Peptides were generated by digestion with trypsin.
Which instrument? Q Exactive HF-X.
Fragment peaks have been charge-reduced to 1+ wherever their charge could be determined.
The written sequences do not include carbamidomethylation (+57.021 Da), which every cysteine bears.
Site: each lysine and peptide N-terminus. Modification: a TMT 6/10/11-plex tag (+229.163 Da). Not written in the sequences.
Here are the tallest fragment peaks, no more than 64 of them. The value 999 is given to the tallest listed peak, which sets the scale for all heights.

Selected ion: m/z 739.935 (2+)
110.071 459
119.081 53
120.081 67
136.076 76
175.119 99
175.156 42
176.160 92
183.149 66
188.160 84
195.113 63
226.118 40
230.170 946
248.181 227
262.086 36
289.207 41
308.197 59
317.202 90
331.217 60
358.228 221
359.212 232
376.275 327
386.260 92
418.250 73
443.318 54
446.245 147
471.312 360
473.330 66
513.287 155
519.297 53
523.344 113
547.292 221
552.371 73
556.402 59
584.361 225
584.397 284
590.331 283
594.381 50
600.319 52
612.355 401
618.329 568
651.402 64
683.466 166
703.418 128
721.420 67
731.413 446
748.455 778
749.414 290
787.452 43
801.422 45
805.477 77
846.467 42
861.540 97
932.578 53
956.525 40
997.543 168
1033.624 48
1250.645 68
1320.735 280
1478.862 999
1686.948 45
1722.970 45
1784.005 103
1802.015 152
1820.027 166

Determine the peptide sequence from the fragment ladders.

Since the precursor at m/z 739.935 has charge 2+, its neutral mass is 1477.855 Da.

y series, read from the C-terminus, beginning at water plus a proton (19.018):
y1 376.275: +357.257 = K(+229.16)
y2 523.344: +147.069 = F
y3 594.381: +71.037 = A
y4 651.402: +57.021 = G
y5 748.455: +97.053 = P
y6 861.540: +113.085 = L/I
y7 932.578: +71.038 = A
y8 1033.624: +101.046 = T
Subtracting the last y ion from MH+: 445.24 = a gap (could be D + T, or E + S, after taking off the terminal +229.16, in either order)

b series, N-terminal end first, starting from the mass of a proton (1.007):
b1 317.202: +316.195 = S with the terminal +229.16
b2 446.245: +129.043 = E
b3 547.292: +101.047 = T
b4 618.329: +71.037 = A
b5 731.413: +113.084 = L/I
b ion 956.525: +225.112 = a gap (could be P + Q, in either order)
What is left from the last b ion to MH+ less water: 504.33 = a gap (could be F + K(+229.16), in either order)

Sequence matched: SETALPGAFK (theoretical mass 1477.855 Da). Caveat: nothing in these steps tells L from I.

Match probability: 0.99
Annotation: 1478.862 (parent), 230.170 (whole tag), 748.455 (y5), 618.329 (b4), 731.413 (b5), 376.275 (y1), 590.331 (a4), 547.292 (b3), 446.245 (b2), 703.418 (a5), 523.344 (y2), 861.540 (y6), 317.202 (b1), 418.250 (a2), 120.081 (Imm-F), 651.402 (y4), 932.578 (y7), 519.297 (a3), 600.319 (b4-H2O), 594.381 (y3), 1033.624 (y8), 289.207 (a1), 956.525 (b8), 226.118 (internal PGA)